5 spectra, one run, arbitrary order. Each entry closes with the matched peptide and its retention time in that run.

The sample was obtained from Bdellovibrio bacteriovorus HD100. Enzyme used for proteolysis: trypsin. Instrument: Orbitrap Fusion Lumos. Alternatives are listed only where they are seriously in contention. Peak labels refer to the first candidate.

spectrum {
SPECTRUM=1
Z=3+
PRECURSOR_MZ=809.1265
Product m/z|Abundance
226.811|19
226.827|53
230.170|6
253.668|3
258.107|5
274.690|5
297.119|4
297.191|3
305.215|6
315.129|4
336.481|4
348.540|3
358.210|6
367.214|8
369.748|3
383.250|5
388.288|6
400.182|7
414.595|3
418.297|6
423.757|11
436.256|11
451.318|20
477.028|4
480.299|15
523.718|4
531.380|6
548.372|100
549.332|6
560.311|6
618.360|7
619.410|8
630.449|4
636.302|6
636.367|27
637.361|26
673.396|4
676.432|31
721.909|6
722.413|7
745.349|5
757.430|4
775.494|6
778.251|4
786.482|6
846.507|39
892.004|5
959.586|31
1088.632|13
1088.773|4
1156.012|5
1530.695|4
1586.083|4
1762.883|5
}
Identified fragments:
451.318 y1+ +K[TMTpro]
548.372 y2+ +P
274.690 y2++
619.410 y3+ +A
676.432 y4+ +G
775.494 y5+ +V
436.256 b1+ +[TMTpro]-M
549.332 b2+ +I
636.367 b3+ +S
846.507 b5+ +PL
959.586 b6+ +I
1088.632 b7+ +E
618.360 b3-H2O+
258.107 EQ internal
297.119 EQG-H2O internal
315.129 EQG internal
400.182 QGVD internal
305.215 tag ion
ID: [TMTpro]-MISPLIEQGVDYVGAPK[TMTpro]
How sure: secure, 99%
Retention time: 85.6 min

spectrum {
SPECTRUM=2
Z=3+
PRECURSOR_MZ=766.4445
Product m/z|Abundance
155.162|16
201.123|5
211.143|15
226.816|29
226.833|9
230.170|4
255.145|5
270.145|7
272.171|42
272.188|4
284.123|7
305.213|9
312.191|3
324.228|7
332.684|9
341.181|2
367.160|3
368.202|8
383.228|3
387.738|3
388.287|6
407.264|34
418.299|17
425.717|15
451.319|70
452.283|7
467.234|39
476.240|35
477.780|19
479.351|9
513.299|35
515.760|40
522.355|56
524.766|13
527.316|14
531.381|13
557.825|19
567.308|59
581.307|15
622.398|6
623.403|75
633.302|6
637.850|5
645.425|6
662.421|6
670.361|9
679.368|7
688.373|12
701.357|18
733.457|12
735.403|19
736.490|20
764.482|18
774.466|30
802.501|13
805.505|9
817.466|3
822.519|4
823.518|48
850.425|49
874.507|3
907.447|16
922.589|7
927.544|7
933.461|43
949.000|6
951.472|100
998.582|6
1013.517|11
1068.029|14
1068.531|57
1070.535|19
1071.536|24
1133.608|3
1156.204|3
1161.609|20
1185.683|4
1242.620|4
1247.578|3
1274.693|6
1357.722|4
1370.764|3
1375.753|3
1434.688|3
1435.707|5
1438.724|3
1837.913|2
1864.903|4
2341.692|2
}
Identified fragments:
451.319 y1+ +K[TMTpro]
522.355 y2+ +A
623.403 y3+ +T
736.490 y4+ +L
823.518 y5+ +S
922.589 y6+ +V
452.283 b1+ +[TMTpro]-F
567.308 b2+ +D
735.403 b4+ +PA
850.425 b5+ +D
951.472 b6+ +T
1161.609 b8+ +PI
1274.693 b9+ +L
1375.753 b10+ +T
805.505 y5-H2O+
933.461 b6-H2O+
1357.722 b10-H2O+
1133.608 a8+
201.123 TV internal
211.143 PI internal
284.123 DPA internal
312.191 TPI internal
324.228 PIL internal
305.213 tag ion
ID: [TMTpro]-FDPADTPILTVSLTAK[TMTpro]
How sure: secure, 99%
Retention time: 88.0 min

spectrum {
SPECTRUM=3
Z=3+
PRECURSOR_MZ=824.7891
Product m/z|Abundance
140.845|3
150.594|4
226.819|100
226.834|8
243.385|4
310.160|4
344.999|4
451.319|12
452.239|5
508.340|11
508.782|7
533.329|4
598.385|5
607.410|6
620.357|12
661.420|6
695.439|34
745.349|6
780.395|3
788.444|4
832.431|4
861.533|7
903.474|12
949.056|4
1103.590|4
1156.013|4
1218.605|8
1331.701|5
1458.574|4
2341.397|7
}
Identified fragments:
451.319 y1+ +K[TMTpro]
598.385 y2+ +F
695.439 y3+ +P
533.329 b2+ +[TMTpro]-DI
620.357 b3+ +S
788.444 b5+ +PA
903.474 b6+ +D
1103.590 b8+ +LS
1218.605 b9+ +D
1331.701 b10+ +L
ID: [TMTpro]-DISPADLSDLVM[Oxidation]TVPFK[TMTpro]
How sure: secure, 99%
Retention time: 90.5 min

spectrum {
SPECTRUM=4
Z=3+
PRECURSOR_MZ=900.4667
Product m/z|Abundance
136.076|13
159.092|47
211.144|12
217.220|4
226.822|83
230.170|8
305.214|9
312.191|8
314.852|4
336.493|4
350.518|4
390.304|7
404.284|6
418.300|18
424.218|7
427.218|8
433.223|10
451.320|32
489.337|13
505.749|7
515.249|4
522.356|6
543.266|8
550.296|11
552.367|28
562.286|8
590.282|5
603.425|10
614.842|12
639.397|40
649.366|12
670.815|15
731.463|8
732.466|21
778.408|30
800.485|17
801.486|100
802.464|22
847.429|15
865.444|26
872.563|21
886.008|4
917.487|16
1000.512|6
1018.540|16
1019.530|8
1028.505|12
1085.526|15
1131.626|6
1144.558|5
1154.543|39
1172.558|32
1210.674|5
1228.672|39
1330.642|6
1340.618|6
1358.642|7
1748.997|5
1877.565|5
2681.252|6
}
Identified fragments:
451.320 y1+ +K[TMTpro]
552.367 y2+ +T
639.397 y3+ +S
802.464 y4+ +Y
917.487 y5+ +D
1018.540 y6+ +T
1131.626 y7+ +L
1228.672 y8+ +P
614.842 y8++
550.296 b2+ +[TMTpro]-MN
649.366 b3+ +V
778.408 b4+ +E
865.444 b5+ +S
1028.505 b6+ +Y
1085.526 b7+ +G
1172.558 b8+ +S
1358.642 b9+ +W
1210.674 y8-H2O+
847.429 b5-H2O+
1154.543 b8-H2O+
1340.618 b9-H2O+
1000.512 a6+
1144.558 a8+
1330.642 a9+
211.144 LP internal
312.191 PLT internal
427.218 PLTD internal
590.282 PLTDY internal
136.076 immonium Y
159.092 immonium W
305.214 tag ion
ID: [TMTpro]-MNVESYGSWLPLTDYSTK[TMTpro]
How sure: secure, 99%
Retention time: 87.2 min

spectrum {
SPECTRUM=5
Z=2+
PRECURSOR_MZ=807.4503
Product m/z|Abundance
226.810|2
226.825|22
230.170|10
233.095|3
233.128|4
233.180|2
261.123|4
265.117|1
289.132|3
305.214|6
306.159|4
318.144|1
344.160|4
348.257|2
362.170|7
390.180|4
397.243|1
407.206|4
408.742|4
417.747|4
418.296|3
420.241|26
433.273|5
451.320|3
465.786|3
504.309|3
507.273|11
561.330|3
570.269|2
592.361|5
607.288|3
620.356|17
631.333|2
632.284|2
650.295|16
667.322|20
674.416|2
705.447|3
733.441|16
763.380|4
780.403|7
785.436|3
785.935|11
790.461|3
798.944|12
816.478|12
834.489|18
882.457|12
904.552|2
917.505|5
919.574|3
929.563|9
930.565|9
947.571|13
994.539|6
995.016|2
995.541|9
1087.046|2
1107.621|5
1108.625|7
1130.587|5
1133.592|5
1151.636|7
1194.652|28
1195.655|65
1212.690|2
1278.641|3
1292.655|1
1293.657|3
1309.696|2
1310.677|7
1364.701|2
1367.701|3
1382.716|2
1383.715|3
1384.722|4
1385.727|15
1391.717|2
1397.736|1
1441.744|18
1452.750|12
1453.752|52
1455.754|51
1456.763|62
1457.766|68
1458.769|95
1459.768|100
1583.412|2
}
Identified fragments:
306.159 y2+ +MR
407.206 y3+ +T
570.269 y4+ +Y
667.322 y5+ +P
780.403 y6+ +L
994.539 y8+ +LT
1107.621 y9+ +L
1194.652 y10+ +S
420.241 b1+ +[TMTpro]-D
507.273 b2+ +S
620.356 b3+ +L
733.441 b4+ +L
834.489 b5+ +T
947.571 b6+ +L
289.132 y2-NH3+
390.180 y3-NH3+
650.295 y5-NH3+
763.380 y6-NH3+
816.478 b5-H2O+
929.563 b6-H2O+
592.361 a3+
705.447 a4+
919.574 a6+
344.160 PYT-H2O internal
362.170 PYT internal
305.214 tag ion
930.565 b6-H2O+ 13C
ID: [TMTpro]-DSLLTLPYTMR
How sure: secure, 99%
Retention time: 82.9 min